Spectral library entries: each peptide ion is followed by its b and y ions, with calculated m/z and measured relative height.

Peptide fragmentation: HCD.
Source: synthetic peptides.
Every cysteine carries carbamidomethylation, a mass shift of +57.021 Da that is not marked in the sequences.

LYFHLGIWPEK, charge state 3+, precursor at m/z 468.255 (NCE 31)
<peaks>
147.113|21 <y1>
187.108|2 <y3^2>
276.155|10 <y2>
277.155|7 <b2>
373.208|100 <y3>
490.272|62 <y8^2>
559.287|28 <y4>
561.282|11 <b4>
563.806|20 <y9^2>
564.305|16 <b9^2>
645.338|22 <y10^2>
672.372|3 <y5>
674.366|3 <b5>
729.393|47 <y6>
731.388|24 <b6>
842.477|43 <y7>
844.472|11 <b7>
979.536|14 <y8>
1030.551|2 <b8>
1126.604|1 <y9>
</peaks>

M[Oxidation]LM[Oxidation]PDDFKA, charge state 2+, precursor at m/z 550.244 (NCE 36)
<peaks>
218.150|59 <y2>
261.127|98 <b2>
346.666|6 <y6^2>
365.218|52 <y3>
408.162|60 <b3>
420.184|5 <y7^2>
480.245|20 <y4>
595.272|13 <y5>
620.242|2 <b5>
692.325|100 <y6>
735.269|7 <b6>
839.360|22 <y7>
952.444|4 <y8>
</peaks>

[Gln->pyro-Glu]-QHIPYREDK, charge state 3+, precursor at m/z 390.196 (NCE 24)
<peaks>
147.113|6 <y1>
249.098|60 <b2>
262.140|5 <y2>
355.677|2 <y5^2>
362.182|22 <b3>
404.203|100 <y6^2>
454.225|3 <b7^2>
460.745|15 <y7^2>
511.738|5 <b8^2>
547.283|1 <y4>
710.347|3 <y5>
807.400|3 <y6>
</peaks>

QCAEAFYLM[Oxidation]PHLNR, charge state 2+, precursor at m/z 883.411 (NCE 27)
<peaks>
175.119|5 <y1>
289.096|22 <b2>
289.162|14 <y2>
360.134|16 <b3>
402.246|12 <y3>
489.176|13 <b4>
560.213|8 <b5>
603.808|6 <y9^2>
636.358|100 <y5>
639.327|10 <y10^2>
783.393|41 <y6>
896.477|38 <y7>
983.429|5 <b8>
1059.540|49 <y8>
1206.609|44 <y9>
1277.646|27 <y10>
1406.688|19 <y11>
1477.726|27 <y12>
</peaks>